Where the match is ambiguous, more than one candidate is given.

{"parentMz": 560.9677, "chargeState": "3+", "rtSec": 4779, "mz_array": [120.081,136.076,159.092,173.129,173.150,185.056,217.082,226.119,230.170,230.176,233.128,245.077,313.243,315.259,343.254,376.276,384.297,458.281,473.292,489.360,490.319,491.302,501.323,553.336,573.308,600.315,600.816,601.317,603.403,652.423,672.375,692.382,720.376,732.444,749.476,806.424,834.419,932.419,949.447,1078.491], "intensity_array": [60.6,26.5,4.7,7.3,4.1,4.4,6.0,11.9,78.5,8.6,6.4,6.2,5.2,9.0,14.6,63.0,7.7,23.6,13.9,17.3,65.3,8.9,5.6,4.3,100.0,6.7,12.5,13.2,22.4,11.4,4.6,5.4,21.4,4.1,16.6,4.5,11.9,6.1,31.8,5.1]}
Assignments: y1 +K[TMT6plex] = 376.276, y2 +N = 490.319, y3 +L = 603.403, y4 +E = 732.444, b1 +[TMT6plex]-I = 343.254, b2 +D = 458.281, b3 +D = 573.308, b4 +F = 720.376, b5 +N = 834.419, b6 +D = 949.447, b7 +E = 1078.491, y2-NH3 = 473.292, b6-NH3 = 932.419, a1 = 315.259, a4 = 692.382, a5 = 806.424, internal DE-CO = 217.082, internal DE = 245.077, imm. F = 120.081, intact tag = 230.170
Top candidate: [TMT6plex]-IDDFNDELNK[TMT6plex], very high
PTMs: a TMT 6/10/11-plex tag on the N-terminus and a TMT 6/10/11-plex tag on K10
Chemical formula: C68[13C]8H119N15[15N]2O25
Precursor error: +2.4 ppm
Bonds covered: 9 of 9
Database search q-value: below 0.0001
Protein match: NACHT, LRR and PYD domains-containing protein 2 (NLRP2, Q9NX02)
Protein positions: 1020-1029
Taxon: Homo sapiens
Precursor neutral mass: 1679.881 Da
Stretches of unproven order: none

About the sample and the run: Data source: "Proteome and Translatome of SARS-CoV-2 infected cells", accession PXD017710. The specimen is from Homo sapiens. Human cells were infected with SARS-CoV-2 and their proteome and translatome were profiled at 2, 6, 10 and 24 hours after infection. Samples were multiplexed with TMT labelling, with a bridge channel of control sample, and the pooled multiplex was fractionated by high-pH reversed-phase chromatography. Experimental condition: run type: fraction series; material: cells; fraction: 2. The enzyme used for digestion was trypsin. Recorded with HCD fragmentation (instrument: Q Exactive HF).